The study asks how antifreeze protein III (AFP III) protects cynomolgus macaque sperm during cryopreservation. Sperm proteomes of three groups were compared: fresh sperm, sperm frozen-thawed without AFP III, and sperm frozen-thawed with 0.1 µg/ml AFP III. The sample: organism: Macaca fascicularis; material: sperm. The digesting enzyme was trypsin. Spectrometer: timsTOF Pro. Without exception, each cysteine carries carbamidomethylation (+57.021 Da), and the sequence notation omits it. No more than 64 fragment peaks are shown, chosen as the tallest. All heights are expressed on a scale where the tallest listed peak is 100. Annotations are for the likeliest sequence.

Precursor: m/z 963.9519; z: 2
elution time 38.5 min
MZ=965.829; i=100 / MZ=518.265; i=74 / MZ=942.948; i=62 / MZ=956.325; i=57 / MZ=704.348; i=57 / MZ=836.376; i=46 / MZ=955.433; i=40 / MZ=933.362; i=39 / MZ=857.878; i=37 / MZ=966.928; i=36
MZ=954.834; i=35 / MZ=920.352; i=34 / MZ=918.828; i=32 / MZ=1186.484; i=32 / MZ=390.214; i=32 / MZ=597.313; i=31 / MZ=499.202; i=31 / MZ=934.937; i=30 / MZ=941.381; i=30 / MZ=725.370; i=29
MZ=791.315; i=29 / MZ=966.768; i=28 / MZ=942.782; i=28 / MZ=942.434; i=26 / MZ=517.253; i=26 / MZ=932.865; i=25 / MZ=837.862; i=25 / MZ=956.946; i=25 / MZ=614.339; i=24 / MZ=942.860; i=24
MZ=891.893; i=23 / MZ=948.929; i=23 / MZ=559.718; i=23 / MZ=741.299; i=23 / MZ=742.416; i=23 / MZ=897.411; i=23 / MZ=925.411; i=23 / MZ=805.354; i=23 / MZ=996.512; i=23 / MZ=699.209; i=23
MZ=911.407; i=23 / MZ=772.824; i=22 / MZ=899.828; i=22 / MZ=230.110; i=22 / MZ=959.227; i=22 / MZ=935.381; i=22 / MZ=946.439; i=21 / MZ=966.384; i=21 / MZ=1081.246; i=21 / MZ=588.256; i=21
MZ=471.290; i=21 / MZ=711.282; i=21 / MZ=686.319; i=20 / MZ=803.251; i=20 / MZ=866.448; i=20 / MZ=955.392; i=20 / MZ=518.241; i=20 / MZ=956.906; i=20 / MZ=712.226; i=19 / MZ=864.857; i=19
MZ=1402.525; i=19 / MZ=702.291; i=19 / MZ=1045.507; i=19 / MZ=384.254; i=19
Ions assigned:
m/z 390.21: y3 +GWK
m/z 518.27: y4 +Q
m/z 704.35: y5 +W
m/z 857.88: y13 2+
m/z 384.25: b3 +IVK[Carbamyl]
m/z 614.34: b5 +ET
m/z 742.42: b6 +Q
m/z 946.44: b8 +GM[Oxidation]
m/z 597.31: b5-NH3
m/z 725.37: b6-NH3
m/z 955.43: precursor-NH3 2+
Peptide: IVK[Carbamyl]ETQGM[Oxidation]NYWQGWK
Conf.: 80%
Other candidates: [Carbamyl]-IVKETQGM[Oxidation]NYWQGWK, probability 10%
These differ only in where the modification sits.